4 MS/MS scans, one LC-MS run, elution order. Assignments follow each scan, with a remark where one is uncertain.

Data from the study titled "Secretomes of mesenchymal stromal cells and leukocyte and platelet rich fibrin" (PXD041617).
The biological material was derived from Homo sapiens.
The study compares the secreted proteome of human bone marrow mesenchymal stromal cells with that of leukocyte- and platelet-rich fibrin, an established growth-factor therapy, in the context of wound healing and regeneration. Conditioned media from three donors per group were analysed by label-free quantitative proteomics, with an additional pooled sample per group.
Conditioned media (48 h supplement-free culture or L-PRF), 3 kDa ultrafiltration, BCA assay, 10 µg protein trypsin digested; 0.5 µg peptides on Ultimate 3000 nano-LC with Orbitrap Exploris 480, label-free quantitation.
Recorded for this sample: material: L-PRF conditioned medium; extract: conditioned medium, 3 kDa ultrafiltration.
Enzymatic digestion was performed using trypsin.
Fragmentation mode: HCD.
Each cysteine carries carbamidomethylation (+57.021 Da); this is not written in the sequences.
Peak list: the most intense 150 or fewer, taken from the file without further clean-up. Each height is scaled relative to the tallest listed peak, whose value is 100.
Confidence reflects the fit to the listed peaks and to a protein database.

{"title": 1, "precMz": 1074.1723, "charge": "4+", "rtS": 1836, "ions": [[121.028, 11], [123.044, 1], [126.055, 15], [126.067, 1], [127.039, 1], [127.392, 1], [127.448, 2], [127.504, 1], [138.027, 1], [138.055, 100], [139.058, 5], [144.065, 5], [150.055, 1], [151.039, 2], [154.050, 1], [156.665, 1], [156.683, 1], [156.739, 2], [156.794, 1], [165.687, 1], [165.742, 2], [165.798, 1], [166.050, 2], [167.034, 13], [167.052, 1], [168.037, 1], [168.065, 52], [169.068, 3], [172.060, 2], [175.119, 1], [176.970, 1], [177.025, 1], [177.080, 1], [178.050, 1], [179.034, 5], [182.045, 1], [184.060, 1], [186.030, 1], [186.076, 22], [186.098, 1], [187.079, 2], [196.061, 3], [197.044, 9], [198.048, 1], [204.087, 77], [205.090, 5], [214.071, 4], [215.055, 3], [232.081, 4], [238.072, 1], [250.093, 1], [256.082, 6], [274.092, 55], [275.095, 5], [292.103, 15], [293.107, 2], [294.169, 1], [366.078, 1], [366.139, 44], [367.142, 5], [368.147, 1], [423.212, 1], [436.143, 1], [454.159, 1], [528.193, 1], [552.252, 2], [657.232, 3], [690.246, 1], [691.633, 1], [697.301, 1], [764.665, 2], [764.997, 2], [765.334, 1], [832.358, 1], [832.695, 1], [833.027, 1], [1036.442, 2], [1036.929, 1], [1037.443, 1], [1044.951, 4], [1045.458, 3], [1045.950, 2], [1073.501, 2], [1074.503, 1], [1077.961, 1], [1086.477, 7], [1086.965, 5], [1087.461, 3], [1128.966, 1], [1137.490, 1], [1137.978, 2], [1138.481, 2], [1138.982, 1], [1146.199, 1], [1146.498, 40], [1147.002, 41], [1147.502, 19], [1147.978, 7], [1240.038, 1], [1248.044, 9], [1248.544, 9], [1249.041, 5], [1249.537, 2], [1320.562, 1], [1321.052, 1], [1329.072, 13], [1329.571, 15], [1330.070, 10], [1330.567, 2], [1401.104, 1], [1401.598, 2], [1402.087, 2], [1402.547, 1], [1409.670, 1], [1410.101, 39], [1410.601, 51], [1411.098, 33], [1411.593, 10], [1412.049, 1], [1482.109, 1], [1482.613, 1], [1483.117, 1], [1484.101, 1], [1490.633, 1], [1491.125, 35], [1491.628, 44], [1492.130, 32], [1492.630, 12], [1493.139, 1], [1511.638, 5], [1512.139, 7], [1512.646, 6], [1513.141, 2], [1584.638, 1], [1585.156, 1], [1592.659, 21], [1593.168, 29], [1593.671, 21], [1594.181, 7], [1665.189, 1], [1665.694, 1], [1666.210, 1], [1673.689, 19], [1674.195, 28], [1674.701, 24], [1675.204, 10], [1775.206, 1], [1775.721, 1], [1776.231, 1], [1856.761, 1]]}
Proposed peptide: unknown

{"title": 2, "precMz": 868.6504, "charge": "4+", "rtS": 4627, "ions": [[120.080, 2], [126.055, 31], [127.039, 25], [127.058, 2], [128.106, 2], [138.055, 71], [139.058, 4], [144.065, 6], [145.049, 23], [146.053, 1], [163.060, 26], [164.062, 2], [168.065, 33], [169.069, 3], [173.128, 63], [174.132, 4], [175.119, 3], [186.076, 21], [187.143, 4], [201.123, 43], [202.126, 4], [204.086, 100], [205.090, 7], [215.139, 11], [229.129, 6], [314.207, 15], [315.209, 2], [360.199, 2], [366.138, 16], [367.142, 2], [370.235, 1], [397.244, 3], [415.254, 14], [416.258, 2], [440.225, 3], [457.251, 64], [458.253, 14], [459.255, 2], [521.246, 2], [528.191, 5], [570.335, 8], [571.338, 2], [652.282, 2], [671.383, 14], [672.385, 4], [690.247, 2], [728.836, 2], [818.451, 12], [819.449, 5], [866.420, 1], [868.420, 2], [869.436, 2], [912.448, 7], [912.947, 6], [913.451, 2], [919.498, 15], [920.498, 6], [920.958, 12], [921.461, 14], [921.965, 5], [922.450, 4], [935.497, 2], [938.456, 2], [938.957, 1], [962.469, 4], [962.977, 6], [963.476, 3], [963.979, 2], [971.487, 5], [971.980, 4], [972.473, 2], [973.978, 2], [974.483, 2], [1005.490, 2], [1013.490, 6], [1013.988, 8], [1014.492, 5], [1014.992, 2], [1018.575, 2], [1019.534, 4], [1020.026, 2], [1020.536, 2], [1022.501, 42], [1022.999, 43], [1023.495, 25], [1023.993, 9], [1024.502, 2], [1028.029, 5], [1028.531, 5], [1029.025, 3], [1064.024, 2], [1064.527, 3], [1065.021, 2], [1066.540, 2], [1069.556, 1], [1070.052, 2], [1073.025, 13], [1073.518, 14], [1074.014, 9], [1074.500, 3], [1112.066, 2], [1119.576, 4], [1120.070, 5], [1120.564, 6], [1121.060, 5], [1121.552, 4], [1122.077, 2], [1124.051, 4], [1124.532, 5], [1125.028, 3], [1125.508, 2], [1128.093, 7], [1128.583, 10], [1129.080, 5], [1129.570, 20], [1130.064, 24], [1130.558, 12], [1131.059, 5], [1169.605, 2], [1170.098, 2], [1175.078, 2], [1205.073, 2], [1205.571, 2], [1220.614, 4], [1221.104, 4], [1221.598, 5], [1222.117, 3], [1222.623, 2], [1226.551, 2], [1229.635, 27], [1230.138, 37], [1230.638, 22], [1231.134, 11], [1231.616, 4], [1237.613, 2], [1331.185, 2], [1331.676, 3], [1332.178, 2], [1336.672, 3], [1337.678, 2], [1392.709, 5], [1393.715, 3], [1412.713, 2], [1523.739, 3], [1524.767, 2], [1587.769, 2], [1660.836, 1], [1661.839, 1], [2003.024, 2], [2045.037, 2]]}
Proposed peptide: unassigned

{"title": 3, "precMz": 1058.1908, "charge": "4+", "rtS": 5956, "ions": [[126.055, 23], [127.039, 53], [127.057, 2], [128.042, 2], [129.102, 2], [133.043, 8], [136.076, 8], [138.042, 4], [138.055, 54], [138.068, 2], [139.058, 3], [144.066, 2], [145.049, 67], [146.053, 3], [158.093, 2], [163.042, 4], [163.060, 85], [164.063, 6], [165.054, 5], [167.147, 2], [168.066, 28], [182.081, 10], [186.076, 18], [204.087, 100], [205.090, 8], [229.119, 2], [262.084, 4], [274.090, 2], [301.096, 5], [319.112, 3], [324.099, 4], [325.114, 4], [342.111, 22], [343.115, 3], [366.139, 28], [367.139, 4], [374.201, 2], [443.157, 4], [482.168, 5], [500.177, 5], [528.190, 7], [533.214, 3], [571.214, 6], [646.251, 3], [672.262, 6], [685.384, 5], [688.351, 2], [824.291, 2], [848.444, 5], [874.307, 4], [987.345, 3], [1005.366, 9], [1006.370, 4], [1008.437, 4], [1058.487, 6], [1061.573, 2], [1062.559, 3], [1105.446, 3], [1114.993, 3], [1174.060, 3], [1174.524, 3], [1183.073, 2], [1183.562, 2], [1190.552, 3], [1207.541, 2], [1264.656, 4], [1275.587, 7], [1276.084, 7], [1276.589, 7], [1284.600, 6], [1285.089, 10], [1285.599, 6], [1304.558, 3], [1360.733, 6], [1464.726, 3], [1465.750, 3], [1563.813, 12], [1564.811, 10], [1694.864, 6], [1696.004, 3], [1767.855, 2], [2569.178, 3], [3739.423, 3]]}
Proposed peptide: STGKPTLYN[Glycan:HexNAc2Hex9]VSLVMSDTAGTCY (90%)
Mods: an N-glycan of composition HexNAc2Hex9 on N9
Species: Homo sapiens
Stretches of unproven order: S1-K4, P5-L7, N9-V10, S11-V13, S15-D16
Assignments:
133.04 → immonium C(cam)
136.08 → immonium Y
138.06 → ox HexNAc fragment
139.06 → ox HexNAc fragment iso1
144.07 → ox HexNAc fragment
168.07 → ox HexNAc-2H2O
182.08 → y(1)
186.08 → ox HexNAc-H2O
204.09 → ox HexNAc
205.09 → ox HexNAc iso1
262.08 → int(TC)
324.10 → y(2)-H2O
342.11 → y(2)
343.12 → y(2) iso1
366.14 → ox HexHexNAc
367.14 → ox HexHexNAc iso1
374.20 → b(4)
443.16 → y(3)
482.17 → y(4)-H2O
500.18 → y(4)
528.19 → ox Hex2HexNAc
571.21 → y(5)
672.26 → y(6)
685.38 → b(7)
848.44 → b(8)
874.31 → y(8)
987.35 → y(9)-H2O
1005.37 → y(9)
1006.37 → y(9) iso1
1061.57 → b(10)
1183.07 → Y0 2+
1284.60 → Y1 2+
1304.56 → y(12)
1360.73 → b(13)

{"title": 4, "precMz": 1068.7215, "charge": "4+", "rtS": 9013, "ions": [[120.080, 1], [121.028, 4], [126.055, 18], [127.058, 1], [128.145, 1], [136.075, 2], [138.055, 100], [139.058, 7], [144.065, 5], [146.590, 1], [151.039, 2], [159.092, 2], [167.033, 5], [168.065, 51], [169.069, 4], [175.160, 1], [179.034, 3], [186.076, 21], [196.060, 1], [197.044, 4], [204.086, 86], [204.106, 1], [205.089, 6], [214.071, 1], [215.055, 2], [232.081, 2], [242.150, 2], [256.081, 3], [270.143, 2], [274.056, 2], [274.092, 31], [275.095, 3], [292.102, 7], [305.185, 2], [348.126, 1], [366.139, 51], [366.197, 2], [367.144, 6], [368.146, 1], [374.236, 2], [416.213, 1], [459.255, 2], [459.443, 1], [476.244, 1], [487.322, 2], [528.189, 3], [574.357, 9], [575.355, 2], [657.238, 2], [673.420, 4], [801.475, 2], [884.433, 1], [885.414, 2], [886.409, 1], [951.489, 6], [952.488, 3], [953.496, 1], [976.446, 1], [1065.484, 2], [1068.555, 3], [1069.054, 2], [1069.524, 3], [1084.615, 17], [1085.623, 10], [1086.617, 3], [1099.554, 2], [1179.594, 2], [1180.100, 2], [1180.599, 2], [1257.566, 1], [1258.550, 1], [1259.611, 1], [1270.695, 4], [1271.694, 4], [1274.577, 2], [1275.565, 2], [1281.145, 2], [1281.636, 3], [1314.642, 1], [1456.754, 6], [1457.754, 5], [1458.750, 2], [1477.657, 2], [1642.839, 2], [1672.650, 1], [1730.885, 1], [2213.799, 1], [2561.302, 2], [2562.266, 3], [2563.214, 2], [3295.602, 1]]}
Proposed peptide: IVGGTN[Glycan:HexNAc4Hex5NeuAc1]SSWGEWPWQVSLQVK (90%)
Mods: an N-glycan of composition HexNAc4Hex5NeuAc1 on N6
Species: Homo sapiens
Stretches of unproven order: I1-S8, G10-E11, P13-W14, Q19-K21
Assignments:
138.06 → ox HexNAc fragment
139.06 → ox HexNAc fragment iso1
144.07 → ox HexNAc fragment
159.09 → immonium W
168.07 → ox HexNAc-2H2O
169.07 → ox HexNAc-2H2O iso1
186.08 → ox HexNAc-H2O
204.09 → ox HexNAc
205.09 → ox HexNAc iso1
242.15 → int(LQ)
274.09 → ox NeuAc-H2O
275.10 → ox NeuAc-H2O iso1
292.10 → ox NeuAc
366.14 → ox HexHexNAc
367.14 → ox HexHexNAc iso1
368.15 → ox HexHexNAc iso2
374.24 → y(3)
487.32 → y(4)
528.19 → ox Hex2HexNAc
574.36 → y(5)
575.36 → y(5) iso1
657.24 → ox HexHexNAcNeuAc
673.42 → y(6)
801.48 → y(7)
884.43 → b(9)-H2O
885.41 → b(9)-NH3
1084.62 → y(9)
1085.62 → y(9) iso1
1086.62 → y(9) iso2
1179.59 → Y0 2+
1180.10 → Y0 2+ iso1
1180.60 → Y0 2+ iso2
1257.57 → b(12)-NH3
1270.70 → y(10)
1271.69 → y(10) iso1
1274.58 → b(12)
1281.15 → Y1 2+
1281.64 → Y1 2+ iso1
1456.75 → y(12)
1457.75 → y(12) iso1
1458.75 → y(12) iso2
1642.84 → y(13)
2561.30 → Y1